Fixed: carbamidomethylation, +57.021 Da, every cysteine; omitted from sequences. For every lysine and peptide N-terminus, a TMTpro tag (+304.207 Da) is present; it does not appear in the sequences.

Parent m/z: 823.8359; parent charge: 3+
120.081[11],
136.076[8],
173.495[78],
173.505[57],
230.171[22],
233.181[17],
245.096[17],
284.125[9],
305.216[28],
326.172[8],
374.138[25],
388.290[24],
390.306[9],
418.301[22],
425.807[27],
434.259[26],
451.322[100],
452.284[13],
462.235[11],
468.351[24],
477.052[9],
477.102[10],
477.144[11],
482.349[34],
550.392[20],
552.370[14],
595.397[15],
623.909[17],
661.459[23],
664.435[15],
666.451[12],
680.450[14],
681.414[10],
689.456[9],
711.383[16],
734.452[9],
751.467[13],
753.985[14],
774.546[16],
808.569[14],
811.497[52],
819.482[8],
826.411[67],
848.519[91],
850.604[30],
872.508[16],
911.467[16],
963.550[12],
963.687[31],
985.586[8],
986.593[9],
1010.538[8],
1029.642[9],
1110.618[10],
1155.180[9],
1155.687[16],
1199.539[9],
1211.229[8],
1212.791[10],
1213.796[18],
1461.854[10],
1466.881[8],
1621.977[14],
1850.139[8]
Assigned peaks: F immonium at 120.081, PEG internal at 284.125, intact tag at 305.216, a1 at 390.306, b1 at 418.301, b2(2+) at 425.807, y1 at 451.322, b3(2+) at 482.349, y2 at 550.392, b5(2+) at 595.397, b6(2+) at 623.909, y3 at 664.435, b7(2+) at 680.450, y4 at 751.467, b8(2+) at 753.985, b9(2+) at 811.497, y5 at 848.519, b2 at 850.604, y6 at 963.550, b3 at 963.687, y7 at 1110.618, b9 at 1621.977
Assignment: LKIPEGLFDPSNVK [very strong, 99%]
Modifications: only the fixed ones
Molecular formula: C96[13C]21H192N20[15N]6O30
Error: +1.4 ppm
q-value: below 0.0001
Source protein: Actin-like protein 6A (Actl6a, Q9Z2N8)
Residues: 302-315
Organism: Mus musculus
Neutral mass: 2468.486 Da
Residues whose order the peaks leave open: P4-E5

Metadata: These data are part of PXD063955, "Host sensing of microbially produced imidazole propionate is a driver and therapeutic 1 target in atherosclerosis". Sample source (organism): Mus musculus. The peptides result from digestion with trypsin. The instrument in this experiment was Orbitrap Fusion; ions were fragmented by HCD.